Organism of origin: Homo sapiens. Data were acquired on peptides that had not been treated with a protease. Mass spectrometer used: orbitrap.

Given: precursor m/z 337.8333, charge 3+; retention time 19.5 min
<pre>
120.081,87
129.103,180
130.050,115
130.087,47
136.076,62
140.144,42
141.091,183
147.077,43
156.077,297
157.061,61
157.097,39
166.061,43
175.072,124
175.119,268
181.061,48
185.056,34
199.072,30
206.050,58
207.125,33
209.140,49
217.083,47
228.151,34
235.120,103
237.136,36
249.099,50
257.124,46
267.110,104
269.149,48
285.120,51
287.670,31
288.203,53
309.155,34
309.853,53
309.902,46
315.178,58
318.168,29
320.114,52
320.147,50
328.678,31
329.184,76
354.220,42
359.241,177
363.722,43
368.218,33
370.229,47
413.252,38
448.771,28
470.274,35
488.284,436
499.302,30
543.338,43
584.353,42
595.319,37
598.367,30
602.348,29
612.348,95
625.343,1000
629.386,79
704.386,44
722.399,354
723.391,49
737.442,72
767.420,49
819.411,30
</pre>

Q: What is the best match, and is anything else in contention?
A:
1. DSSPHEALR	0.99

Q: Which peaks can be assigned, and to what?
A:
625.343: y5
488.284: y4
722.399: y6
175.119: y1
359.241: y3
175.072: a2
267.110: internal HE
235.120: internal PH
288.203: y2
249.099: internal HE-H2O
704.386: y6-H2O
470.274: y4-H2O
185.056: b2-H2O
207.125: internal PH-CO

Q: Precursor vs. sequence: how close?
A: Calculated m/z 337.8333 implies an error of -0.1 ppm.

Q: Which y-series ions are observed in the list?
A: y1, y2, y3, y4, y5 and y6.